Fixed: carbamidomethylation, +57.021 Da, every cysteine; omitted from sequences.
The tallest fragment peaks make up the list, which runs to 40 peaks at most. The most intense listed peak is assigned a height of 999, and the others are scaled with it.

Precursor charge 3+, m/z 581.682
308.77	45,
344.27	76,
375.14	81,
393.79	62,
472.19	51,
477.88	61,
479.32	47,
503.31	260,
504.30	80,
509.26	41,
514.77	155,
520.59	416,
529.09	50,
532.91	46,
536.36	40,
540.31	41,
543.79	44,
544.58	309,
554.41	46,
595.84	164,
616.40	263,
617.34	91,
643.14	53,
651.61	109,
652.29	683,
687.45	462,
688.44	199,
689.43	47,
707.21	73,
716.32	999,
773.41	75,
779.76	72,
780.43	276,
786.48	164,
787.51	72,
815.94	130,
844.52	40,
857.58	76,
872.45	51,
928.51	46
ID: IAKKLTCAAVAIKRAE 0.99
Modifications: only the fixed ones
Formula: C76H139N23O21S
Monoisotopic mass: 1742.0237 Da
Protein: Probable pyruvate decarboxylase Pdc101 (pdc101, Q92345)
Protein positions: 133-148
Species: Schizosaccharomyces pombe
Neutral mass: 1742.024 Da
Fragment annotation:
375.14: y3
503.31: y4
616.40: y5
308.77: y5²⁺
687.45: y6
344.27: y6²⁺
786.48: y7
393.79: y7²⁺
857.58: y8
928.51: y9
652.29: y12²⁺
716.32: y13²⁺
780.43: y14²⁺
520.59: y14³⁺
815.94: y15²⁺
554.41: b5
479.32: b9²⁺
504.30: y4 iso1
617.34: y5 iso1
688.44: y6 iso1

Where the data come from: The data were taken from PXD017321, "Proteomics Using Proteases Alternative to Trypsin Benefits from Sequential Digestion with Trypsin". The sample was obtained from Schizosaccharomyces pombe OY26. Recorded for this sample: strain: oy26; material: whole cell lysate; extract: in-gel digest with GluC. The peptides result from digestion with Glu-C. Recorded with CID fragmentation (instrument: LTQ Orbitrap Elite). MS2 resolution: low (0.5 m/z tolerance).